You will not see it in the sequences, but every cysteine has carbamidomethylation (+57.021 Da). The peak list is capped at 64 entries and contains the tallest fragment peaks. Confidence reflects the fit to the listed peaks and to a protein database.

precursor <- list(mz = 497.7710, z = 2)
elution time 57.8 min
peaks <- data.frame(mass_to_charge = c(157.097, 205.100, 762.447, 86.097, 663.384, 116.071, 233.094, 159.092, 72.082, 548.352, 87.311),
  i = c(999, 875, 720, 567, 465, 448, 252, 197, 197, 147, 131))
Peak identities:
- y4, 548.352
- y5 +D, 663.384
- y6 +V, 762.447
- b2 +TM, 233.094
- a2, 205.100
- immonium V, 72.082
- immonium L/I, 86.097
Match: TMVDLLFR
Certainty: 0.90
Modifications: none | Calculated monoisotopic mass: 993.5317 Da | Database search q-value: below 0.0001 | Taxon: Caulobacter vibrioides | Observed mass: 993.527 Da | Residues whose order the peaks leave open: T1-M2, L5-R8

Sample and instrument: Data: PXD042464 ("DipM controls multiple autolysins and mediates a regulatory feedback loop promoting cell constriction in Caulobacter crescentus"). Species sampled: Caulobacter vibrioides. Formaldehyde-crosslinked cells grown in M2G with xylose were lysed (French press, Triton X-100), anti-FLAG magnetic bead pull-down, on-bead trypsin digestion, C18 cleanup, LC-MS/MS on Q Exactive Plus. Proteins were digested with trypsin. Acquisition details: instrument Q Exactive Plus, fragmentation HCD.